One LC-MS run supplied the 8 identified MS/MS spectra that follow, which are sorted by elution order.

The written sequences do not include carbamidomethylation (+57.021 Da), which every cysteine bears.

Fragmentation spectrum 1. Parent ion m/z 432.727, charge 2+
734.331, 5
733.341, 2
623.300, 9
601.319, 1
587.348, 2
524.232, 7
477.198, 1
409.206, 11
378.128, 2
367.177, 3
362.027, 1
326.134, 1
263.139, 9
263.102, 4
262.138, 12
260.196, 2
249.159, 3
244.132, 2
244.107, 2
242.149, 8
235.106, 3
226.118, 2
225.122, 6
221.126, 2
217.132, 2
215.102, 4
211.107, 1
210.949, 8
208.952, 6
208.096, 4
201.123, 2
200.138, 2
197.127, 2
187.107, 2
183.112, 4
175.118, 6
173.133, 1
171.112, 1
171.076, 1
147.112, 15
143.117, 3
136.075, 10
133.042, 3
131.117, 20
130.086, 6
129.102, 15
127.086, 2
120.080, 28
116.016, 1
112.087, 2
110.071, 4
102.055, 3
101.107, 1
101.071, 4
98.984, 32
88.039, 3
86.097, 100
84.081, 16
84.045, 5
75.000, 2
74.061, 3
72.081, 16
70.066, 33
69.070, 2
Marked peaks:
147.112 y1
262.138 y2
409.206 y3
524.232 y4
623.300 y5
242.149 b2
129.102 y1-H2O
130.086 y1-NH3
734.331 y6-NH3
367.177 y6-H2O++
225.122 b2-NH3
187.107 internal VD-CO
215.102 internal VD
235.106 internal DF-CO
263.102 internal DF
378.128 internal DFD
477.198 internal VDFD
72.081 imm. V
84.045 imm. Q-NH3
84.081 imm. K-NH3
86.097 imm. L/I
88.039 imm. D
101.071 imm. Q
101.107 imm. K
120.080 imm. F
Best hit: LQVDFDK
How sure: confident
Matched intensity: 61%
Backbone bonds with an ion: 5 of 6
Order not shown by the fragments: L1-Q2

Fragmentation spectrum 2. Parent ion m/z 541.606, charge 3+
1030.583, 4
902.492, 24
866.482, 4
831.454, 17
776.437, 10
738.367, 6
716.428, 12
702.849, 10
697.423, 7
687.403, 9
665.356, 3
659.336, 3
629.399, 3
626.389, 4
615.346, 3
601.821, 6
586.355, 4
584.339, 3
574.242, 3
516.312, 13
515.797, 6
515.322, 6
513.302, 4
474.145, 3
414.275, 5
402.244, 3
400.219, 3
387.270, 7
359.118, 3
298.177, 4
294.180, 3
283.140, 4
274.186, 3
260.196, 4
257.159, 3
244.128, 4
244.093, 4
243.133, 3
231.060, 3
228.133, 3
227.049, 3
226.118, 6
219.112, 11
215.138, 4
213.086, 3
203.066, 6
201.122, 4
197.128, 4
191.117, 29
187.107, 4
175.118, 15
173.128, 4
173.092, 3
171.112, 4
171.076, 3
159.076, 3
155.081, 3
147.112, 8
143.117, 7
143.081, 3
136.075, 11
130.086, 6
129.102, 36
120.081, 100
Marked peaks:
175.118 y1
274.186 y2
387.270 y3
516.312 y4
629.399 y5
716.428 y6
831.454 y7
902.492 y8
1030.583 y9
515.797 y9++
601.821 y11++
659.336 y12++
702.849 y13++
738.367 y14++
219.112 b2
257.159 y2-NH3
191.117 a2
159.076 internal AS
173.128 internal SI-CO
201.122 internal SI
203.066 internal SD
215.138 internal IE-CO
243.133 internal IE
244.128 internal DK
120.081 imm. F
Best hit: FASDGDKADSIELVR
How sure: confident
Matched intensity: 59%
Backbone bonds with an ion: 13 of 14
Order not shown by the fragments: G5-D6

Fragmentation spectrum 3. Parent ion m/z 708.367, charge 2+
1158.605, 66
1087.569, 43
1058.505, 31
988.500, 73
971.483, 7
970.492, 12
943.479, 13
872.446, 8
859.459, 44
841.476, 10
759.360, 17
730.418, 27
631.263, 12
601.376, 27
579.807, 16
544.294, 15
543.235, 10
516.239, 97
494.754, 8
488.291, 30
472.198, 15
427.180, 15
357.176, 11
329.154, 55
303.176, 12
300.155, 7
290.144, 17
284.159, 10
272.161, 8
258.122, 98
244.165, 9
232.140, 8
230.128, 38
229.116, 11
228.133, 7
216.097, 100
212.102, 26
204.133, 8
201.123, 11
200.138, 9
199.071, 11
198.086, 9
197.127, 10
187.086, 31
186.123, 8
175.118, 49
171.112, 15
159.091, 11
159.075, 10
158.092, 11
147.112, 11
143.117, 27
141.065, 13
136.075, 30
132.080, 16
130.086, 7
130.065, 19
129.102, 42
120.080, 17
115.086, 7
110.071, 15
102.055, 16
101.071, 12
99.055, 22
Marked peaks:
175.118 y1
232.140 y2
303.176 y3
488.291 y5
601.376 y6
730.418 y7
859.459 y8
988.500 y9
494.754 y9++
1087.569 y10
544.294 y10++
1158.605 y11
579.807 y11++
258.122 b2
158.092 y1-NH3
970.492 y9-H2O
971.483 y9-NH3
230.128 a2
143.117 internal AV-CO
171.112 internal AV
186.123 internal GK
200.138 internal KA
201.123 internal VE-CO
229.116 internal VE
300.155 internal AVE
102.055 imm. E
159.091 imm. W
Best hit: AWAVEEEIGKAGR
How sure: confident
Matched intensity: 48%
Backbone bonds with an ion: 10 of 12
Order not shown by the fragments: A1-W2, G9-K10

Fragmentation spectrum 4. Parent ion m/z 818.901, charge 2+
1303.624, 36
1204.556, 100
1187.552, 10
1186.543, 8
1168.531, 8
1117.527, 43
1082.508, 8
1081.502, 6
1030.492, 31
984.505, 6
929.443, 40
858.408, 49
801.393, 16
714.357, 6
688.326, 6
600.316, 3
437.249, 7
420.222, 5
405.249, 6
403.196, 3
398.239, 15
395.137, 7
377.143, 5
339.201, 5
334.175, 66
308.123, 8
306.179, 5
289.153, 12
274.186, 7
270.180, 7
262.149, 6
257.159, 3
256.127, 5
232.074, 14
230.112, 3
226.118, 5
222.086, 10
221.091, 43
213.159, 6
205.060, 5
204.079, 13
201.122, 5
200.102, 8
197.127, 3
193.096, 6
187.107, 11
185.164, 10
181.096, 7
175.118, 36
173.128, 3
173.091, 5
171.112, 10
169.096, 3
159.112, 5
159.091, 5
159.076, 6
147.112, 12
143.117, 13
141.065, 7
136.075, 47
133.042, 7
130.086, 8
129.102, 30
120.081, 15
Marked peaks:
175.118 y1
274.186 y2
437.249 y3
600.316 y4
714.357 y5
801.393 y6
858.408 y7
929.443 y8
1030.492 y9
1117.527 y10
1204.556 y11
1303.624 y12
221.091 b2
334.175 b3
257.159 y2-NH3
420.222 y3-NH3
1186.543 y11-H2O
193.096 a2
306.179 a3
143.117 internal GI-CO
159.112 internal VS-CO
169.096 internal VS-H2O
171.112 internal GI
173.091 internal TA
185.164 internal IV-CO
187.107 internal VS
213.159 internal IV
230.112 internal TAG
270.180 internal GIV
136.075 imm. Y
1187.552 y11-H2O 13C
Best hit: YGIVSSTAGSNYYVR
How sure: confident
Matched intensity: 70%
Backbone bonds with an ion: 13 of 14
Order not shown by the fragments: Y1-G2

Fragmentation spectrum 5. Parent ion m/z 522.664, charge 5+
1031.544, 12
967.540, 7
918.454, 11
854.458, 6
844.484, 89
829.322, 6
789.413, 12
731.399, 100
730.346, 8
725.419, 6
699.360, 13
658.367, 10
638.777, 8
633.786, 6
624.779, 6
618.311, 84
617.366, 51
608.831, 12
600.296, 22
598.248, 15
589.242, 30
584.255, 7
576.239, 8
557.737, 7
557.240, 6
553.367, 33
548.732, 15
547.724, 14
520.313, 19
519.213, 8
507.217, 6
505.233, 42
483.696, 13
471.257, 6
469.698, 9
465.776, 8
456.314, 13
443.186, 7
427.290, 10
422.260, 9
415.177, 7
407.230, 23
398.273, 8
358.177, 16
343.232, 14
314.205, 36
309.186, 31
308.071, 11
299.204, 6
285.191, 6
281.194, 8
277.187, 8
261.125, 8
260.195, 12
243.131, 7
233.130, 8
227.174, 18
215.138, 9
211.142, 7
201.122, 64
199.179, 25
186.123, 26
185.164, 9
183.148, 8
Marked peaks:
260.195 y2
407.230 y3
520.313 y4
617.366 y5
309.186 y5++
789.413 y7
918.454 y8
1031.544 y9
608.831 y11++
658.367 y12++
308.071 b2
829.322 b7
483.696 b8++
519.213 b9++
547.724 b10++
598.248 b11++
343.232 y3-CH4SO
456.314 y4-CH4SO
553.367 y5-CH4SO
277.187 y5-CH4SO++
725.419 y7-CH4SO
854.458 y8-CH4SO
967.540 y9-CH4SO
589.242 b11-H2O++
638.777 b12-H2O++
285.191 internal VGK
299.204 internal GKL
358.177 internal PLM(+15.99)
398.273 internal VGKL
415.177 internal LEGD
471.257 internal PLM(+15.99)I
Best hit: M(+15.99)CGVDHIHAGTVVGKLEGDPLM(+15.99)IK
How sure: confident
Matched intensity: 38%
Backbone bonds with an ion: 15 of 23
Order not shown by the fragments: M1-C2, G3-I7, G14-K15, G18-D19, I23-K24
Likely co-fragmented peptide: SIILINTDR (2+, m/z 522.81): b2 201.122, b3 314.205, b4 427.290, y4 505.233, y6 731.399, y7 844.484

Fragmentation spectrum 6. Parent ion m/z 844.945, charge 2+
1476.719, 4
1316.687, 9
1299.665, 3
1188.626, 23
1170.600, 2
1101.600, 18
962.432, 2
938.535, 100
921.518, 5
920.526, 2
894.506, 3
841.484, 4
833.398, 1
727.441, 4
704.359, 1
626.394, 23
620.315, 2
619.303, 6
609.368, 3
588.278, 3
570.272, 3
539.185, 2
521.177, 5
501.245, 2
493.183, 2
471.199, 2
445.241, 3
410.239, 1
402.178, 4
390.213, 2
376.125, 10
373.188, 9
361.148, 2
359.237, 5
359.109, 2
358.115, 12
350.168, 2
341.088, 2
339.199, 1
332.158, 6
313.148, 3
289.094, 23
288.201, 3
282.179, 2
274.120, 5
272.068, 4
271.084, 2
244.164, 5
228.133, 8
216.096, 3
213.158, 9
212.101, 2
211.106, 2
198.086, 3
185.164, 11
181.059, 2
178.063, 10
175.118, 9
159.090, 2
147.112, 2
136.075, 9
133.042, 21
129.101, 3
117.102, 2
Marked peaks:
175.118 y1
288.201 y2
359.237 y3
626.394 y6
727.441 y7
841.484 y8
938.535 y9
1101.600 y10
1188.626 y11
1316.687 y12
1476.719 y13
213.158 b2
373.188 b3
501.245 b4
588.278 b5
962.432 b8
609.368 y6-NH3
920.526 y9-H2O
1299.665 y12-NH3
570.272 b5-H2O
185.164 a2
198.086 internal QS-H2O
212.101 internal PN
216.096 internal QS
274.120 internal LC
289.094 internal CQ
313.148 internal PNT
339.199 internal PGLA
358.115 internal CQS-H2O
376.125 internal CQS
402.178 internal LCQ
539.185 internal CQSY
133.042 imm. C(cam)
136.075 imm. Y
Best hit: VLCQSYPNTPGLAIR
How sure: confident
Matched intensity: 79%
Backbone bonds with an ion: 11 of 14
Order not shown by the fragments: V1-L2, P10-L12

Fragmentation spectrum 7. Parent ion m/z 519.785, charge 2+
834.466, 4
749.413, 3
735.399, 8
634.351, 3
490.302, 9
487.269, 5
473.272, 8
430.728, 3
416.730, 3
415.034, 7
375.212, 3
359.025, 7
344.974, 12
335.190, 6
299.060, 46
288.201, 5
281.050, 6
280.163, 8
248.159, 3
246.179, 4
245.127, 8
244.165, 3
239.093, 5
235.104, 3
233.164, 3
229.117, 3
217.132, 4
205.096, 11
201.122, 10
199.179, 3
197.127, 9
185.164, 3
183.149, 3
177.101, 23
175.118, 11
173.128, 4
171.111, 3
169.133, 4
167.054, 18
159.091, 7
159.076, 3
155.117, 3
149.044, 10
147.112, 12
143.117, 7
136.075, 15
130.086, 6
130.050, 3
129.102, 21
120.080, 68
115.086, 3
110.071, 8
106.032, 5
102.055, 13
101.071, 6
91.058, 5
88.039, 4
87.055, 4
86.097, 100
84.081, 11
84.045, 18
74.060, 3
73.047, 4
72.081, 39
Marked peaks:
147.112 y1
248.159 y2
335.190 y3
634.351 y5
735.399 y6
834.466 y7
205.096 b2
129.102 y1-H2O
130.086 y1-NH3
177.101 a2
173.128 internal VT-CO
201.122 internal VT
72.081 imm. V
74.060 imm. T
84.081 imm. K-NH3
86.097 imm. L/I
120.080 imm. F
159.091 imm. W
Best hit: GFVTIWSTK
How sure: confident
Matched intensity: 51%
Backbone bonds with an ion: 6 of 8
Order not shown by the fragments: G1-F2, I5-W6

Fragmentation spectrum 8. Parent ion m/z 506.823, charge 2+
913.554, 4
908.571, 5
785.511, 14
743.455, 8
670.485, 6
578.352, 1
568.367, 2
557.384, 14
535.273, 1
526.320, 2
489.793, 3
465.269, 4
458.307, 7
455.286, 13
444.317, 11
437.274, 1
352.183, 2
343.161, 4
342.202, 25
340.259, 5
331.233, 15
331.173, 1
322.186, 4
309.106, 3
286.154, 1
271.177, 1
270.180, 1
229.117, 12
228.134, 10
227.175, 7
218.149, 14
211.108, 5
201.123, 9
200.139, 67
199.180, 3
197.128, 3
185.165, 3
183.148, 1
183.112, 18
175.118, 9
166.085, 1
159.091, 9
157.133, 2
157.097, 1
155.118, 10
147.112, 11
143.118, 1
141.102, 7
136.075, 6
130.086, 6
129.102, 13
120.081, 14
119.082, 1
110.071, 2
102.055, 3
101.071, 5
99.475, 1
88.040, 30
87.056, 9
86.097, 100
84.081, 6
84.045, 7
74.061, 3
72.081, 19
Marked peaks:
147.112 y1
218.149 y2
331.233 y3
444.317 y4
670.485 y6
785.511 y7
228.134 b2
343.161 b3
129.102 y1-H2O
130.086 y1-NH3
201.123 y2-NH3
211.108 b2-NH3
87.056 a1
200.139 a2
199.180 internal LL-CO
227.175 internal LL
229.117 internal LD
340.259 internal LLI
342.202 internal LDL
455.286 internal LDLL
84.081 imm. K-NH3
86.097 imm. L/I
88.040 imm. D
Best hit: NLDLLILAK
How sure: confident
Matched intensity: 67%
Backbone bonds with an ion: 6 of 8
Order not shown by the fragments: N1-L2

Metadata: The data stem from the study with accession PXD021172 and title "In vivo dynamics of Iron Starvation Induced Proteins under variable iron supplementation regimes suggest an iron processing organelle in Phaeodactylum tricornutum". The sample comes from Phaeodactylum tricornutum. Experimental condition: material: cells. Digestion: trypsin. Spectrometer: Q Exactive Plus.